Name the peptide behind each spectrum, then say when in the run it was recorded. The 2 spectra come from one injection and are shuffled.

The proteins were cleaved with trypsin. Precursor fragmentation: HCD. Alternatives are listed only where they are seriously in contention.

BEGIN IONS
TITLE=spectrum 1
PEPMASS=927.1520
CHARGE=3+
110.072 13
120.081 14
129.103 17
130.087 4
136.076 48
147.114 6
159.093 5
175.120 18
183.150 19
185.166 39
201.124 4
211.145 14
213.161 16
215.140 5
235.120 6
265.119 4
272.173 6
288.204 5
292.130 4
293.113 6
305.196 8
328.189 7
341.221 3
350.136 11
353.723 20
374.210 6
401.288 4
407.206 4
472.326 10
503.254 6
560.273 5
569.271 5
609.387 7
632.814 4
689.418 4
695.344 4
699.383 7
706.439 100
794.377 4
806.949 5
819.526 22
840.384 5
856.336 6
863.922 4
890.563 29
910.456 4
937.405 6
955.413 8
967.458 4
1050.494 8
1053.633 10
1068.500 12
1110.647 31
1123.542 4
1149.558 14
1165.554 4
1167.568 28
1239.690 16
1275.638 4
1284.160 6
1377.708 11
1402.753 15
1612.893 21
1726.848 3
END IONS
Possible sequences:
  VLDSGDGVSHTVPIYEGYALPHAILR (very high, 99%)
Assigned peaks:
706.439 y6
136.076 imm Y
185.166 a2
1110.647 y10
890.563 y8
1167.568 b12
819.526 y7
1612.893 y14
353.723 y6^2
183.150 internal-PI-CO
175.120 y1
1239.690 y11
213.161 b2
1402.753 y12
211.145 internal-PI
1149.558 b12-H2O
110.072 imm H
1068.500 b11
1377.708 b14
350.136 internal-YEG
1053.633 y9
472.326 y4
305.196 y5^2
1050.494 b11-H2O
328.189 b3
609.387 y5
293.113 internal-YE
503.254 internal-PIYE
1284.160 y24^2
235.120 internal-PH
374.210 internal-PIY
806.949 y14^2
560.273 internal-PIYEG
288.204 y2
689.418 y6-NH3
292.130 internal-GYA
401.288 y3
265.119 internal-YE-CO
863.922 b17^2
1275.638 y24-NH3^2
632.814 b13^2
967.458 b10
201.124 internal-TV
1726.848 b17
tR = 61.5 min

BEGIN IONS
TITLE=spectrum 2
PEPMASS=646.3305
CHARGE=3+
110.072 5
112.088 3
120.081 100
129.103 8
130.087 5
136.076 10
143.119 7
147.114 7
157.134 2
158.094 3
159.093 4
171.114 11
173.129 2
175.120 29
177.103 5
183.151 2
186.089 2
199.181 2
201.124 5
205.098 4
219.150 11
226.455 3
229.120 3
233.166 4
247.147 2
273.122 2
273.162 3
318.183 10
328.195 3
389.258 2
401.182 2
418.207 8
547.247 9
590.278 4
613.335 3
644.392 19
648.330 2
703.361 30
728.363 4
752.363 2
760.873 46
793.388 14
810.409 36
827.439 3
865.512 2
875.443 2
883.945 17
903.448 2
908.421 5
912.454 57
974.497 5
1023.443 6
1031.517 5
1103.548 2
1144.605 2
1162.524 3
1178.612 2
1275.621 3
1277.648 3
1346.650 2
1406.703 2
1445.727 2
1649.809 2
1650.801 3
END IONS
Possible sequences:
  LGFVDLLRDDFVEQDR (very high, 99%)
Assigned peaks:
120.081 imm F
912.454 y15^2
760.873 y12^2
810.409 y13^2
703.361 y11^2
175.120 y1
883.945 y14^2
793.388 y6
219.150 internal-FV-CO
171.114 b2
318.183 b3
547.247 y4
418.207 y3
143.119 a2
1023.443 y8
908.421 y7
201.124 internal-DL-CO
177.103 internal-GF-CO
205.098 internal-GF
590.278 y9^2
1162.524 y9-NH3
158.094 y1-NH3
229.120 internal-DL
112.088 imm R-NH3
903.448 y15-H2O^2
401.182 y3-NH3
752.363 y12-NH3^2
247.147 internal-FV
1144.605 b10
273.122 y2-NH3
tR = 72.3 min